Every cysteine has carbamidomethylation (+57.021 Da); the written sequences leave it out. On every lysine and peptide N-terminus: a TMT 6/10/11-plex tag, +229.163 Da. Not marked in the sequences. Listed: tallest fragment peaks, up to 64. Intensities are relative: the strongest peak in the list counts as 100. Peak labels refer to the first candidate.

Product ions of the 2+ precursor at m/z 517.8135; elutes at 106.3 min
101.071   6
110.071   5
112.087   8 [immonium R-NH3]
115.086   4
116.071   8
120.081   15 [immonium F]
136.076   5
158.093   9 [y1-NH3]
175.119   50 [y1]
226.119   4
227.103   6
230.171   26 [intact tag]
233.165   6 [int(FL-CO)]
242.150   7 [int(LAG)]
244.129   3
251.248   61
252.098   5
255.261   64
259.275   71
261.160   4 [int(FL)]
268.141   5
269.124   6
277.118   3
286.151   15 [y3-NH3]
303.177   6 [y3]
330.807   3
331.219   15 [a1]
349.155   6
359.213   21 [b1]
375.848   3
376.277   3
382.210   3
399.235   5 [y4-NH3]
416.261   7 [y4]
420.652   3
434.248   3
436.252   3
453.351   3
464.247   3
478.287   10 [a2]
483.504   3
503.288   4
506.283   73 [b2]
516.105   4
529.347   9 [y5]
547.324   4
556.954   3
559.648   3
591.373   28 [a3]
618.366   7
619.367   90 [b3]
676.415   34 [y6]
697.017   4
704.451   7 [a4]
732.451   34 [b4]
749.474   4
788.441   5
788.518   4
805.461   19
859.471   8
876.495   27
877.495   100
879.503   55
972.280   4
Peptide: EFLLAGR
ID confidence: secure
PTMs: only the fixed ones
Elemental formula: C45[13C]4H80N11[15N]O12
Bond coverage: 5 of 6
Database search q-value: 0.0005
Precursor neutral mass: 1033.612 Da

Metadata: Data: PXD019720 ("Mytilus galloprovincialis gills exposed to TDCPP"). Organism of origin: Mytilus galloprovincialis. Sample conditions: run type: fraction series; material: gills; mixed conditions: control, solvent control (acetone) and TDCPP 10 µg/L at 7 and 28 days; extract: high pH reversed-phase peptide fraction; fraction: fraction 5. Proteins were digested with trypsin. Spectra were acquired on LTQ Orbitrap Elite.